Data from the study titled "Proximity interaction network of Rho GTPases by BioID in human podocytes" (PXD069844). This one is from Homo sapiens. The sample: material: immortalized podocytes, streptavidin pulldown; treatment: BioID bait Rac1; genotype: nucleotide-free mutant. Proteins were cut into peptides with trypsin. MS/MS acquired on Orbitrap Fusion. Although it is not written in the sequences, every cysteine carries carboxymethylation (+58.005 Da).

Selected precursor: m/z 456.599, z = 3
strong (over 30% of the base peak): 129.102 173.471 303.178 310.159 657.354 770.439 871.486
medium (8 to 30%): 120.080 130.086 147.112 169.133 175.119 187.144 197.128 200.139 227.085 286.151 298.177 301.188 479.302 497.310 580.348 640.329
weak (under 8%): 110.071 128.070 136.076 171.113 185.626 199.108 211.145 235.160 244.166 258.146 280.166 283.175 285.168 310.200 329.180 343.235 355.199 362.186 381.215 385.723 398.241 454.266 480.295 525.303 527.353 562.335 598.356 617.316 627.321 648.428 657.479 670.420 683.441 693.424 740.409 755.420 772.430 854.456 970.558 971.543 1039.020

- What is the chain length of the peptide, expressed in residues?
  Peptide length = 10 residues.

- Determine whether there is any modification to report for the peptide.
  Yes, it bears biotinylation on K8.

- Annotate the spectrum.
  175.119 y1
303.178 y2
657.354 y3
329.180 y3^2
770.439 y4
385.723 y4^2
871.486 y5
970.558 y6
200.139 b2
301.188 b3
398.241 b4
497.310 b5
598.356 b6
285.168 y2-18
286.151 y2-17
640.329 y3-17
854.456 y5-17
525.303 y7-18^2
283.175 b3-18
381.215 b4-17
479.302 b5-18
580.348 b6-18
693.424 b7-18
169.133 int(PV-28)
171.113 int(TP-28)
197.128 int(PV)
199.108 int(TP)
280.166 int(TPV-18)
298.177 int(TPV)

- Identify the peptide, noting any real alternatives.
  AKTPVTLK[Biotin]QR (fairly confident, 90%)

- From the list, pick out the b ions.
  b2, b3, b4, b5 and b6.

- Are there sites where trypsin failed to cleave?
  Cleavage was missed after K2, for a total of 1.

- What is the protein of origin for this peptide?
  Lamina-associated polypeptide 2, isoforms beta/gamma (TMPO, P42167), residues 206 to 215.

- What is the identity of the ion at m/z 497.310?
  It is b5 at m/z 497.310: the first 5 residues (AKTPV), charge 1+.